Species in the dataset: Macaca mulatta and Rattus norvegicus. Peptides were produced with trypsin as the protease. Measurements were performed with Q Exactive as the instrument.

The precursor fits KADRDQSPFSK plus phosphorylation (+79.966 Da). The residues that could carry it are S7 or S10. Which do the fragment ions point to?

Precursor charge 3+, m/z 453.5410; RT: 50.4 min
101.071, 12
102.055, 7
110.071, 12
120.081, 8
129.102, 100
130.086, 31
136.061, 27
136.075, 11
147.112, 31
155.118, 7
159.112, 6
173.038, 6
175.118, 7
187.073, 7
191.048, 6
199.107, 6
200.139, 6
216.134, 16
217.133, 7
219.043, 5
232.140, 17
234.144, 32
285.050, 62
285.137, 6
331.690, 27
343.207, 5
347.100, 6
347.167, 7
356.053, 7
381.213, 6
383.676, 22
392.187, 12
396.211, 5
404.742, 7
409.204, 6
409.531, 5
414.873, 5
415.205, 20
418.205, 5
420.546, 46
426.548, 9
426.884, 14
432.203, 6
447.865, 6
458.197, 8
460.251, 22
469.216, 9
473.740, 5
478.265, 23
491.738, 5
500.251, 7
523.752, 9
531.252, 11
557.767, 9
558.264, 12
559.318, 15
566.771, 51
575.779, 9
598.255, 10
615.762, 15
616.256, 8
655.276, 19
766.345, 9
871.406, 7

There is a fit between y2+ at 234.144, y3+ at 381.213 and y4+ at 478.265 and S7, and none between y2+ at 234.144, y3+ at 381.213 and y4+ at 478.265 and S10. The modification is on S7: KADRDQS[Phospho]PFSK.

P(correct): 99%
What each peak is:
101.071 → imm(Q)
120.081 → imm(F)
129.102 → y1-H2O+
130.086 → y1-NH3+
147.112 → y1+
200.139 → b2+
216.134 → y2-H2O+
234.144 → y2+
285.137 → b5-NH3++
381.213 → y3+
392.187 → b7-H3PO4++
447.865 → precursor-NH3+++
458.197 → int ADRD
460.251 → y4-H2O+
473.740 → y8-H3PO4++
478.265 → y4+
531.252 → y9-H3PO4++
557.767 → b10-H3PO4++
558.264 → b10-H3PO4++ M+1
566.771 → y10-H3PO4++
615.762 → y10++